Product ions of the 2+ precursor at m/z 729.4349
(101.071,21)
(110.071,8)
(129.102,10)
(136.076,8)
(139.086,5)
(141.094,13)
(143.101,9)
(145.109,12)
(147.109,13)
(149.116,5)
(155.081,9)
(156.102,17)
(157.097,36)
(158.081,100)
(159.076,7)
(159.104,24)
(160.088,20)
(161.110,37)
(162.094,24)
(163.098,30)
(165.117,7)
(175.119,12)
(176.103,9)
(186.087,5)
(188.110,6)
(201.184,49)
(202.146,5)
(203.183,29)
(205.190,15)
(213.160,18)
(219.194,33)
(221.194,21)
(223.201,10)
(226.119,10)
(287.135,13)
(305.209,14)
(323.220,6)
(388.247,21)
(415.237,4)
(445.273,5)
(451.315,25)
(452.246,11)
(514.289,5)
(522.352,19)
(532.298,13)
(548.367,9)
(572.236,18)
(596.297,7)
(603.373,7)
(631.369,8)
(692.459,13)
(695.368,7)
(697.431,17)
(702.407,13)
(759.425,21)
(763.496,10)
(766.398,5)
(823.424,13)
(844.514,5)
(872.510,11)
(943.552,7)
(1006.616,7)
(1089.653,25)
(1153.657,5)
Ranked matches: {"(+304.21)-M(+15.99)GSVAGIAK(+304.21)": "90%"}
Modifications: an iTRAQ 8-plex tag on the N-terminus, oxidation on M1 and an iTRAQ 8-plex tag on K9
Theoretical neutral mass: 1456.8533 Da
Precursor mass error: +1.3 ppm
Matched intensity: 23%
Peak annotations: whole tag = 305.209, y1+ = 451.315, b1+ = 452.246, y2+ = 522.352, b3-CH4SO+ = 532.298, b3+ = 596.297, b4-CH4SO+ = 631.369, y4+ = 692.459, b4+ = 695.368, parent-CH4SO++ = 697.431, b5-CH4SO+ = 702.407, b6-CH4SO+ = 759.425, y5+ = 763.496, b5+ = 766.398, b6+ = 823.424, b7-CH4SO+ = 872.510, b8-CH4SO+ = 943.552, y8+ = 1006.616

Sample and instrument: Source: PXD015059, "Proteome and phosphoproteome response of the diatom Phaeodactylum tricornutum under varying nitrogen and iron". Sample origin: Phaeodactylum tricornutum. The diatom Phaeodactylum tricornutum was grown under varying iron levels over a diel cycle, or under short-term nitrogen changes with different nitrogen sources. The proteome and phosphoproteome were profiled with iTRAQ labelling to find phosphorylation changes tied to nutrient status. Recorded for this sample: material: cells. The protease here was trypsin. The spectra were recorded on LTQ Orbitrap Velos.